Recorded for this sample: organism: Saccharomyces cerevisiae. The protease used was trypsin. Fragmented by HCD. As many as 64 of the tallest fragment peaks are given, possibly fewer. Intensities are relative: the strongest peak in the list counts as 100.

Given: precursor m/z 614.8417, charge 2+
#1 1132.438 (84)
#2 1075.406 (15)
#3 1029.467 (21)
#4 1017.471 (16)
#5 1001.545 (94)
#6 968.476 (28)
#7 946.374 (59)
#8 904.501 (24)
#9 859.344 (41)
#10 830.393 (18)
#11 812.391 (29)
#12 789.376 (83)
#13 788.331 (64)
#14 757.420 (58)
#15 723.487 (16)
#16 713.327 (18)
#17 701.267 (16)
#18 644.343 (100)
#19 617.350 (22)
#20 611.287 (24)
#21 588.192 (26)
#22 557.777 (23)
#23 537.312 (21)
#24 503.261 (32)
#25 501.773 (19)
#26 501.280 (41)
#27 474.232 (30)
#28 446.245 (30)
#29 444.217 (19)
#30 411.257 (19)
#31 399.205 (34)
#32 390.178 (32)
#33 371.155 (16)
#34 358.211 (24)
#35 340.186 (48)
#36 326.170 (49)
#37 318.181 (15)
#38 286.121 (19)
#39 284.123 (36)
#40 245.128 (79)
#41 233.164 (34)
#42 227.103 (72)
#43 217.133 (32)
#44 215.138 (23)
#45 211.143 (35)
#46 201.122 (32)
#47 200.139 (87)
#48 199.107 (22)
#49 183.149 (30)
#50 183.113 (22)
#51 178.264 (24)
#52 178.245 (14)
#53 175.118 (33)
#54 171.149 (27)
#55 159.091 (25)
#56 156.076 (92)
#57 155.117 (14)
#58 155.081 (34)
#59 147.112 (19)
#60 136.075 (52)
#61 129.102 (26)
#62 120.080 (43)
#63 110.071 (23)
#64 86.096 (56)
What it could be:
- NLPFLPTPMAK: 99%
Modified residues: none | Molecular formula: C58H93N13O14S | Calculated monoisotopic mass: 1227.6686 Da | Matched intensity: 27% | Cleavages seen: 6 of 10 | Neutral mass: 1227.669 Da | Stretches of unproven order: N1-L2, P6-T7, P8-A10
Fragment annotation: 86.096 [immonium L/I], 120.080 [immonium F], 129.102 [y1-H2O], 147.112 [y1], 200.139 [a2], 201.122 [y2-NH3], 358.211 [int. LPF], 446.245 [y4], 501.280 [y9++], 644.343 [y6], 757.420 [y7], 904.501 [y8], 1001.545 [y9]